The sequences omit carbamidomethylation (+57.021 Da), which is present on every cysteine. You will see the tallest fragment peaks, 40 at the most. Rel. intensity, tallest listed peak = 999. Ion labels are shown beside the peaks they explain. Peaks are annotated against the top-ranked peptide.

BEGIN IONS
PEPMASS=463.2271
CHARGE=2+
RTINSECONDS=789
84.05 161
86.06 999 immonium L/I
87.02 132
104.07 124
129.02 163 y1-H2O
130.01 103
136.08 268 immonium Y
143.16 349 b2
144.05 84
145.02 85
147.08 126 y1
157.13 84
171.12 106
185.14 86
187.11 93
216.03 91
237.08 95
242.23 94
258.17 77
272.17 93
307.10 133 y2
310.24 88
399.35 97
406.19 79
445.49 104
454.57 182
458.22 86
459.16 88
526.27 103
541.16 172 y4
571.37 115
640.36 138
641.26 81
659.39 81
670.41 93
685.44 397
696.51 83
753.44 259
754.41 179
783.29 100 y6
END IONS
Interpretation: AALEAYCK [confident]
Mods: only the fixed ones; Calculated monoisotopic mass: 924.4375 Da; Source protein: Anaphase-promoting complex subunit 2 (ANAPC2, Q9UJX6); Species: Homo sapiens; Precursor neutral mass: 924.440 Da

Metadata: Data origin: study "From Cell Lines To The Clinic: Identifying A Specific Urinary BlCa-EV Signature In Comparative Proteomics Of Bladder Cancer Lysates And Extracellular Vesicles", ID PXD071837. The sample comes from Homo sapiens. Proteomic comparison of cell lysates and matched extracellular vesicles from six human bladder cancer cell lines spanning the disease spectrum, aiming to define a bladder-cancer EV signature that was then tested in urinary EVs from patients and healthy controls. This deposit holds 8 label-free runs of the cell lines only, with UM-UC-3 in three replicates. Proteolysis was carried out with trypsin. Fragmentation by HCD; spectra measured on Orbitrap Eclipse. Fragment masses are of low resolution, good to about 0.5 m/z.